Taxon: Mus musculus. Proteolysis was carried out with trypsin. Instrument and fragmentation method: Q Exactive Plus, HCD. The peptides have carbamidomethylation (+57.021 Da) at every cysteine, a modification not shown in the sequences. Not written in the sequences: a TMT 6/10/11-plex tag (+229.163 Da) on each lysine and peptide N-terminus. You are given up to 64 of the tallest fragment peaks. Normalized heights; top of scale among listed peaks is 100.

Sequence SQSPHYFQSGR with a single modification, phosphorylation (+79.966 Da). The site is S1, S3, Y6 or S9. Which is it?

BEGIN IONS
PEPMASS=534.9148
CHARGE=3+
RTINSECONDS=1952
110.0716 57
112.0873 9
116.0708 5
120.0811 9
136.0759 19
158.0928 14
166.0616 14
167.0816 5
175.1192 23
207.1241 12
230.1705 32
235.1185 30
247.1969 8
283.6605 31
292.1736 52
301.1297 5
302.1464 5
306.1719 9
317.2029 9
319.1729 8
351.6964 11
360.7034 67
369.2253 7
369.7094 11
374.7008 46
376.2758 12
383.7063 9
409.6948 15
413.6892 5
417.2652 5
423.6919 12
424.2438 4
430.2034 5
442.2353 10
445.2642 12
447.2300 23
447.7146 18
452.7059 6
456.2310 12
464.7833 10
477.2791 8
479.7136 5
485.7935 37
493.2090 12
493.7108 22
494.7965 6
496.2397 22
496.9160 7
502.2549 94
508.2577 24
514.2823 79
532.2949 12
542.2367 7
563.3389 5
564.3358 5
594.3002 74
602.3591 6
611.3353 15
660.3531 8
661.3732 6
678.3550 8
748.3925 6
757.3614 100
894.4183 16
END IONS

b(1)+ at 317.2029 and b(2)+ at 445.2642 can be matched with the modification on S3, but not with it on S1. y(7)++ at 447.7146, y(8)++ at 496.2397 and y(6)+ at 757.3614: consistent with S3, not with Y6. Agreement with y(4)+ at 447.2300, y(5)+ at 594.3002 and y(6)+ at 757.3614 is found for S3 but not for S9. The site turns out to be S3: SQS[+79.9663]PHYFQSGR.

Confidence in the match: 99%
Peak assignments: y(6)+ at 757.3614 | precursor-H3PO4+++ at 502.2549 | b(3)-H3PO4+ at 514.2823 | y(5)+ at 594.3002 | imm(H) at 110.0716 | b(5)-H3PO4++ at 374.7008 | whole tag at 230.1705 | PH internal at 235.1185 | y(1)+ at 175.1192 | y(4)+ at 447.2300 | y(8)++ at 496.2397 | imm(Y) at 136.0759 | y(7)++ at 447.7146 | y(7)+ at 894.4183 | b(4)-H3PO4+ at 611.3353 | y(1)-NH3+ at 158.0928 | PH-CO internal at 207.1241 | b(6)-H3PO4++ at 456.2310 | b(2)+ at 445.2642 | b(5)++ at 423.6919 | b(1)+ at 317.2029 | imm(R-NH3) at 112.0873 | imm(F) at 120.0811 | y(3)+ at 319.1729 | b(5)-H3PO4+ at 748.3925 | a(2)+ at 417.2652 | y(4)-NH3+ at 430.2034 | y(3)-NH3+ at 302.1464 | HY internal at 301.1297